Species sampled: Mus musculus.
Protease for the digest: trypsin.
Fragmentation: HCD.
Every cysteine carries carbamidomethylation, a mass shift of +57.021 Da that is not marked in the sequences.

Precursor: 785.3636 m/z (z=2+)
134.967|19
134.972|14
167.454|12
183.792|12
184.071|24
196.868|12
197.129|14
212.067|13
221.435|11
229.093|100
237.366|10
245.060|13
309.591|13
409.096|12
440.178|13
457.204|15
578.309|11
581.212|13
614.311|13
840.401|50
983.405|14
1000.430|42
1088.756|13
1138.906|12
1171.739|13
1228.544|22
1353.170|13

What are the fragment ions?
212.067: b(2)-17 | 229.093: b(2) | 440.178: b(4)-17 | 457.204: b(4) | 581.212: PECGH internal | 614.311: y(5) | 840.401: y(7) | 983.405: y(8)-17 | 1000.430: y(8) | 1228.544: y(10)

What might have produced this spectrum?
NNIDICPECGHLK 0.99

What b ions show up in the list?
b2 and b4.

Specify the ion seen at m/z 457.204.
Ion b(4) is the peak at m/z 457.204: the first 4 residues (NNID), charge 1+.